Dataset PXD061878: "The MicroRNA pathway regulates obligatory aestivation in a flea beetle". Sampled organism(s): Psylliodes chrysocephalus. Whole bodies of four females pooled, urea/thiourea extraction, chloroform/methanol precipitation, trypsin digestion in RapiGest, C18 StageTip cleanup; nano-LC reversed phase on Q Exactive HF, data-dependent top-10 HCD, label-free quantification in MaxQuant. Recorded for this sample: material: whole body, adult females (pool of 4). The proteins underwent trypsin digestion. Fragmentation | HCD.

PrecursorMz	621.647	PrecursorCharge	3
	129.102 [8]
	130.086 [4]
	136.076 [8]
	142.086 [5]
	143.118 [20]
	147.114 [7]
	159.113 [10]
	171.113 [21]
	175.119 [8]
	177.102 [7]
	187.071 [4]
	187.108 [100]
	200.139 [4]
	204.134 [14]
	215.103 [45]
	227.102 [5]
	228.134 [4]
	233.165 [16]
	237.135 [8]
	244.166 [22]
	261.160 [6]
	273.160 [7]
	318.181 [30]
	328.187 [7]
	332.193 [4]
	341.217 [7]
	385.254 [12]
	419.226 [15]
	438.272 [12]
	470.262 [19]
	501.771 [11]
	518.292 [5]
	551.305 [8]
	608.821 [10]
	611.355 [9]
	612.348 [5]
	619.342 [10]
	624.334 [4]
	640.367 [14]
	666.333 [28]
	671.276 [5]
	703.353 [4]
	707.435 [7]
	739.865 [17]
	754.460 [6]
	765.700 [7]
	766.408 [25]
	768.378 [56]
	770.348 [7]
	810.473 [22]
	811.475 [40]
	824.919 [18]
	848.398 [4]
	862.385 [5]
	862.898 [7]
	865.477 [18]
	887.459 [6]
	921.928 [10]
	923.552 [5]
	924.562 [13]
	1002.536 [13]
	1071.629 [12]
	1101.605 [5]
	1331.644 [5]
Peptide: DVIGFN[Deamidated]DVHVFTVSQGK 99%
Chemical formula: C84H127N21O27
Matched intensity: 59%
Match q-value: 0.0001
From protein: Apolipophorin (PSYICH_LOCUS3168, A0A9P0CET2)
Taxon: Psylliodes chrysocephalus
Measured neutral mass: 1861.919 Da
Order not shown by the fragments: D1-V2
Peak assignments:
* 187.108 = a2
* 768.378 = y14++
* 215.103 = b2
* 318.181 = int(IGF)
* 666.333 = y12++
* 766.408 = y7
* 171.113 = int(IG)
* 143.118 = int(IG-CO)
* 865.477 = y8
* 824.919 = y15++
* 739.865 = y13++
* 419.226 = y4
* 204.134 = y2
* 1002.536 = y9
* 501.771 = y9++
* 619.342 = y6
* 608.821 = y11++
* 129.102 = y1-H2O
* 237.135 = int(VH)
* 551.305 = y10++
* 147.114 = y1
* 328.187 = b3
* 1101.605 = y10
* 518.292 = y5
* 130.086 = y1-NH3
* 332.193 = y3